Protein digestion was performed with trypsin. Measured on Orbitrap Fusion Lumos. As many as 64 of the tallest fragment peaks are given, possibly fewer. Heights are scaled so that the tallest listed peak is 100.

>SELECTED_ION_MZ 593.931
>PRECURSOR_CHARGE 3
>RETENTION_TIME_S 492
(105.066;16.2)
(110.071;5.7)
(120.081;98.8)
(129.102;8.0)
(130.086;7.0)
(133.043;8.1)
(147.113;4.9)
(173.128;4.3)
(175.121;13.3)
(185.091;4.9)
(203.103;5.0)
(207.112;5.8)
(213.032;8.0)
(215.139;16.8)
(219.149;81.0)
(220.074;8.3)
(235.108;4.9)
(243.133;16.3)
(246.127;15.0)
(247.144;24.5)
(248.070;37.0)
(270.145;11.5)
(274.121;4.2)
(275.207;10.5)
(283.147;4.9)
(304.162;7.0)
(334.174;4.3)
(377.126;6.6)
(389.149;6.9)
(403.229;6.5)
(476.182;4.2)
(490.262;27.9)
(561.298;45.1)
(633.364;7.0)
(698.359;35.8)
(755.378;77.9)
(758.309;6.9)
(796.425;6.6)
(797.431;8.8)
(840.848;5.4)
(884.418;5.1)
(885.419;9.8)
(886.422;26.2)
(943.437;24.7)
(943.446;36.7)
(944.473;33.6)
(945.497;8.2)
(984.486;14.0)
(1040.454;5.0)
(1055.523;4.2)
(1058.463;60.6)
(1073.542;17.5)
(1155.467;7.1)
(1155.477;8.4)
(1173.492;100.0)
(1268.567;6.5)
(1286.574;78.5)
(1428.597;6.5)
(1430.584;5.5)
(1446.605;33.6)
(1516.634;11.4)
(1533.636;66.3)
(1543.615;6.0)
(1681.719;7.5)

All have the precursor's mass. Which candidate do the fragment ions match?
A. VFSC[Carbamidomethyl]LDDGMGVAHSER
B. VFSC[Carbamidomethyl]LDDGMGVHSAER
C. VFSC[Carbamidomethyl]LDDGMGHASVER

Answer: C

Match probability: 0.99
Fragment annotation:
immonium H 110.07
immonium F 120.08
immonium C(cam) 133.04
y1 175.12
FS-28 internal 207.11
a2 219.15
SC[Carbamidomethyl]-28 internal 220.07
FS internal 235.11
C[Carbamidomethyl]L-28 internal 246.13
b2 247.14
SC[Carbamidomethyl] internal 248.07
C[Carbamidomethyl]L internal 274.12
y2 304.16
b3 334.17
C[Carbamidomethyl]LD internal 389.15
y3 403.23
SC[Carbamidomethyl]LD internal 476.18
y4 490.26
y5 561.30
y6 698.36
y7 755.38
y14-18^2 758.31
y15^2 840.85
y8 886.42
y9 943.45
y10-18 1040.45
y10 1058.46
y11-18 1155.48
y11 1173.49
y12-18 1268.57
y12 1286.57
y13-18 1428.60
y13 1446.61
y14-17 1516.63
y14 1533.64